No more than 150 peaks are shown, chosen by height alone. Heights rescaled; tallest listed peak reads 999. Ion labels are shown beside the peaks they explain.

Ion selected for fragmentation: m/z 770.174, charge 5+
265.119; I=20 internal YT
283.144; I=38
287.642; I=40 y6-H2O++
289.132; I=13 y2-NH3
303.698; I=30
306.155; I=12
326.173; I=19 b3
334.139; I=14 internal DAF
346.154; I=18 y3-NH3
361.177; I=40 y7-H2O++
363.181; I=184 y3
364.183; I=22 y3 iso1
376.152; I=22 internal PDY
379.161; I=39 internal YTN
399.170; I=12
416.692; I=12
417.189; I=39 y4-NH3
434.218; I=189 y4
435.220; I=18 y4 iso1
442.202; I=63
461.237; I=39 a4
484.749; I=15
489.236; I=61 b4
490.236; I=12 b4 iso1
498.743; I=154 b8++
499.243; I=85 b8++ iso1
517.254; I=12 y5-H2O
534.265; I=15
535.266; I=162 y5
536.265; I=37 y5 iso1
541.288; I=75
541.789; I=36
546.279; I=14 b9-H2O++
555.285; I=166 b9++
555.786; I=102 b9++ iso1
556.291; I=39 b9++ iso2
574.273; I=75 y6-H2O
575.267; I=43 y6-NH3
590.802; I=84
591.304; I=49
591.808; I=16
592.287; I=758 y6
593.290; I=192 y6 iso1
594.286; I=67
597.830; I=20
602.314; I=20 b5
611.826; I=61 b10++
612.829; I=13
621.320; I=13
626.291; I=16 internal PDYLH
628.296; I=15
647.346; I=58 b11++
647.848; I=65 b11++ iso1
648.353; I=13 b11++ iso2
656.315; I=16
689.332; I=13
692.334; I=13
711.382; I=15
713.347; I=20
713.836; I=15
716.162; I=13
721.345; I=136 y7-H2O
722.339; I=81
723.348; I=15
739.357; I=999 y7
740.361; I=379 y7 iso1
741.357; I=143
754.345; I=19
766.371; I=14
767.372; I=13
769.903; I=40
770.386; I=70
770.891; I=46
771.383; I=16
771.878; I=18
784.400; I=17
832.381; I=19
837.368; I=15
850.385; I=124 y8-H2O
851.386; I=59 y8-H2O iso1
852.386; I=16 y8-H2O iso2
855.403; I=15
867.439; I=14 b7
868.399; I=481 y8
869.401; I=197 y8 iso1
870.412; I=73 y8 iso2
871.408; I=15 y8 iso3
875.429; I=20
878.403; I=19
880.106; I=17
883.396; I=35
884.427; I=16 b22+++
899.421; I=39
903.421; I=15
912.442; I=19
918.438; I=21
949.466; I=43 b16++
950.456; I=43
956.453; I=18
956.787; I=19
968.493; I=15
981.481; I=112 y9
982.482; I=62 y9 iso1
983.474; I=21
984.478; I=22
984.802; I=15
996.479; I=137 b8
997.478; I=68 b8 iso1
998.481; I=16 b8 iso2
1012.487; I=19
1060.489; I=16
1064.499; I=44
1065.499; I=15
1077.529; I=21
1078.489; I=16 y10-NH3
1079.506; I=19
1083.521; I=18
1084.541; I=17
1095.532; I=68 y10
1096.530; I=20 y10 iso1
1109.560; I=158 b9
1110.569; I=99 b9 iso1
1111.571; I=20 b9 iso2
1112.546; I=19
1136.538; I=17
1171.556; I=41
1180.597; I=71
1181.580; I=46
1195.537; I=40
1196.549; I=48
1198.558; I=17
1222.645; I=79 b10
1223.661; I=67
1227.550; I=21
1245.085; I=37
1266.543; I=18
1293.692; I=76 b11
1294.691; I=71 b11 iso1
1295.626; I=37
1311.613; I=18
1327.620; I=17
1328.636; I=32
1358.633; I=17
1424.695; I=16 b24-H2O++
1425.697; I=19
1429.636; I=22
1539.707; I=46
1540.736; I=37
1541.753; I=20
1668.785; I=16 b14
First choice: LPDYLHQELLAMDEKTKEDAFYTNLEFGTAGMR (99%)
Modified residues: none
Calculated mass: 3845.8281 Da
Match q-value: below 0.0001
From protein: Phosphoglucomutase (IGS65_002860, A0AAX1K4R5)
Taxon: Streptococcus mutans
Neutral mass: 3845.834 Da
Stretches of unproven order: L1-D3, H6-Q7, M12-E14, K15-T16, K17-Y22, G31-R33

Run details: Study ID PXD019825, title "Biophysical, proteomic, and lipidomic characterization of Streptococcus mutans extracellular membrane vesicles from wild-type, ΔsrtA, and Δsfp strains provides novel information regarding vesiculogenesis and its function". Sampled organism(s): Streptococcus mutans serotype C. Experimental condition: material: cytoplasmic membrane; medium: Terleckyj defined medium; genotype: sfp deletion. Protease: trypsin. MS/MS acquired on Q Exactive HF.